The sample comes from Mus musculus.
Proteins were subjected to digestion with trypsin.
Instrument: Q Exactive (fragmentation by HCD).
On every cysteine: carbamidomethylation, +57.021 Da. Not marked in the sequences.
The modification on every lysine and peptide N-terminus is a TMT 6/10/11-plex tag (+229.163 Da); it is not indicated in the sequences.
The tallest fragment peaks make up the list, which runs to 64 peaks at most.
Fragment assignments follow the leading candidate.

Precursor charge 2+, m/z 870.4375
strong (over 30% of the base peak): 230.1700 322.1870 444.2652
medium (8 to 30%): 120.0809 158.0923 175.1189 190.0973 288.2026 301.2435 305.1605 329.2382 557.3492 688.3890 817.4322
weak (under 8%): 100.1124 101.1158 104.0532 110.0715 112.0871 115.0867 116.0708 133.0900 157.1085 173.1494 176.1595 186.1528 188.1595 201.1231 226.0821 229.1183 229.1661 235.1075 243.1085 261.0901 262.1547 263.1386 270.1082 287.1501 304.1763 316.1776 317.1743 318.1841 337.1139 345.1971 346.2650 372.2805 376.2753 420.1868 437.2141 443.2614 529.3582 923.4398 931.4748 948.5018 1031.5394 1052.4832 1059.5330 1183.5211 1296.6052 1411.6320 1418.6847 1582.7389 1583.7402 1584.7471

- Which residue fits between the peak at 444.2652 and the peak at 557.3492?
  A gap of 113.0840 fits leucine or isoleucine (L/I), residue mass 113.0841.

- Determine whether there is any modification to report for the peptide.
  None.

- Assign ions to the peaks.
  {"y1": 175.1189, "y2": 322.1870, "y3": 437.2141, "y7": 923.4398, "y8": 1052.4832, "y9": 1183.5211, "y10": 1296.6052, "y11": 1411.6320, "b1": 329.2382, "b2": 444.2652, "b3": 557.3492, "b4": 688.3890, "b5": 817.4322, "b6": 931.4748, "b7": 1059.5330, "b10": 1418.6847, "y1-H2O": 157.1085, "y1-NH3": 158.0923, "y2-H2O": 304.1763, "y2-NH3": 305.1605, "y3-NH3": 420.1868, "a1": 301.2435, "a3": 529.3582, "a7": 1031.5394, "int(DI-CO)": 201.1231, "int(DI)": 229.1183, "int(NQ)": 243.1085, "int(ME)": 261.0901, "Imm-M": 104.0532, "Imm-R-NH3": 112.0871, "Imm-F": 120.0809, "whole tag": 230.1700}

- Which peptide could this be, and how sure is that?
  VDIMENQIMDFR
Certainty: confident

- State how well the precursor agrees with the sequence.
  The m/z should be 870.4365 in theory, so the error is +1.1 ppm.